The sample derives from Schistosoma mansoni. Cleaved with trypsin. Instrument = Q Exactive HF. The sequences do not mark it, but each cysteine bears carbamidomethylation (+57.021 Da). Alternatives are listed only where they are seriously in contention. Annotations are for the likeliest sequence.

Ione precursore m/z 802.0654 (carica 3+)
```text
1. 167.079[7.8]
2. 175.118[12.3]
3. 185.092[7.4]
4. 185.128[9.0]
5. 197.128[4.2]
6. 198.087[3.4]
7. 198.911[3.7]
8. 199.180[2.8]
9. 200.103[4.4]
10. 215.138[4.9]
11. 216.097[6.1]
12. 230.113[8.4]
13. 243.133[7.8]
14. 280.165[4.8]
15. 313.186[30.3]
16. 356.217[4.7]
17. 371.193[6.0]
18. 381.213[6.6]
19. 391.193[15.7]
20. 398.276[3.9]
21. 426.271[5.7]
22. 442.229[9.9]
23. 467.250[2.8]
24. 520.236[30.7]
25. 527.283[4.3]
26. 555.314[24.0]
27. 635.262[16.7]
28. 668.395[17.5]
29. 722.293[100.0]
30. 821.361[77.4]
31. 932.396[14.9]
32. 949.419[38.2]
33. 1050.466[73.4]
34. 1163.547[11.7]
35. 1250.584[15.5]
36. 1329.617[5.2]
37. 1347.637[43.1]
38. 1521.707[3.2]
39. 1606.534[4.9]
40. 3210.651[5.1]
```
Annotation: 167.08 SP-18 internal | 175.12 y1 | 185.09 SP internal | 185.13 b2 | 197.13 LT-18 internal | 198.09 SQ-18 internal | 200.10 AQ internal | 215.14 LT internal | 216.10 SQ internal | 230.11 TQ internal | 243.13 IE internal | 313.19 b3 | 356.22 IEI internal | 371.19 QIE internal | 391.19 y3 | 398.28 a4 | 426.27 b4 | 442.23 AQIE internal | 520.24 y4 | 527.28 PSLTQ internal | 555.31 b5 | 635.26 y5 | 668.40 b6 | 722.29 y6 | 821.36 y7 | 932.40 y8-17 | 949.42 y8 | 1050.47 y9 | 1163.55 y10 | 1250.58 y11 | 1329.62 y12-18 | 1347.64 y12 | 1521.71 y14
Proposed peptides: {"LAQIEISQSSPSLTQVSDESER": "secure, 99%"}
Modifications: none; Theoretical neutral mass: 2403.1765 Da; Share of listed intensity explained: 95%; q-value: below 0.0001; From protein: glycogenin glucosyltransferase (A0A3Q0KC44); Position in protein: 269-290; Protein's organism: Schistosoma mansoni; Measured neutral mass: 2403.174 Da